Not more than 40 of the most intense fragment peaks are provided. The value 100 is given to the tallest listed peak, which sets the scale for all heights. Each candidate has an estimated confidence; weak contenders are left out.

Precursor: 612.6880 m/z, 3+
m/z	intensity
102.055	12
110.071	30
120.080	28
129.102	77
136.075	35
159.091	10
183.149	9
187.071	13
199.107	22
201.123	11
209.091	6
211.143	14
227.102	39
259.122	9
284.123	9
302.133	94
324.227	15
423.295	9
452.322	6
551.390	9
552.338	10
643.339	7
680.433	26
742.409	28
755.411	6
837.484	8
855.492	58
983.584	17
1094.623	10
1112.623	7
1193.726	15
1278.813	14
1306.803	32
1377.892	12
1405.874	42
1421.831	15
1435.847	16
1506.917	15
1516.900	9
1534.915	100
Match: IGQKDTVIKPLLVEPEG
Conf.: 0.99
Calculated mass: 1835.0404 Da
Precursor error: +1.0 ppm
Matched intensity: 68%
Bonds covered: 8 of 16
Source protein: Pregnancy zone protein (LOC506828, F1MJK3)
Protein's organism: Bos taurus
Neutral mass: 1835.042 Da
Order not fixed by the main ion series: I1-T6, P10-L11, P15-G17
What each peak is: 102.055 [immonium E]; 183.149 [internal PL-28]; 187.071 [y2-18]; 199.107 [internal EP-28]; 201.123 [internal TV]; 209.091 [internal EP-18]; 211.143 [internal PL]; 227.102 [internal EP]; 284.123 [y3-18]; 302.133 [y3]; 324.227 [internal PLL]; 423.295 [internal PLLV]; 452.322 [internal IKPL]; 552.338 [internal PLLVE]; 643.339 [b6]; 742.409 [b7]; 837.484 [b8-18]; 855.492 [b8]; 983.584 [b9]; 1193.726 [b11]; 1278.813 [a12]; 1306.803 [b12]; 1405.874 [b13]; 1506.917 [a14]; 1516.900 [b14-18]; 1534.915 [b14]

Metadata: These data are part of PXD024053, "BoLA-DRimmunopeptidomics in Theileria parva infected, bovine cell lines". This sample is of Bos taurus origin. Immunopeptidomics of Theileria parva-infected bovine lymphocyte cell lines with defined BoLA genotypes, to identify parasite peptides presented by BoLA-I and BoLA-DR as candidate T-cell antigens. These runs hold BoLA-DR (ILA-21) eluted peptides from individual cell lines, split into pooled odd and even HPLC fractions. The peptides were analyzed without enzymatic digestion.